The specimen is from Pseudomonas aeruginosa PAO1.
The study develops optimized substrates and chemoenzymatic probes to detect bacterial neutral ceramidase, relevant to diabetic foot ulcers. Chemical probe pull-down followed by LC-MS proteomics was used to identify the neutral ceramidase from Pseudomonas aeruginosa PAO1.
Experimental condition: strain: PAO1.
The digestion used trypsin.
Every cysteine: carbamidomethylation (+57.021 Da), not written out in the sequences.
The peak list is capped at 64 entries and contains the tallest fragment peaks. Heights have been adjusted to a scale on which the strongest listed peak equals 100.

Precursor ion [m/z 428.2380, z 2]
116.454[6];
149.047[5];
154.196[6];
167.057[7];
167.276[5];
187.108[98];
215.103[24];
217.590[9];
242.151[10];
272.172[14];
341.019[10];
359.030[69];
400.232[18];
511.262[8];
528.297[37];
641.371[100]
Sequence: DVLQQPR [99%]
Elemental formula: C36H62N12O12
Calculated monoisotopic mass: 854.4610 Da
Mass error: +0.5 ppm
Matched intensity: 73%
Cleavages seen: 4 of 6
Source protein: Neutral ceramidase (PA0845, Q9I596)
Residues: 549-555
Organism: Pseudomonas aeruginosa
Cleavage: one end was not made by the enzyme
Stretches of unproven order: D1-V2, P6-R7
Interpreted peaks: y5 = 641.371, a2 = 187.108, y4 = 528.297, b2 = 215.103, y3 = 400.232, y2 = 272.172, int LQ = 242.151, y4-NH3 = 511.262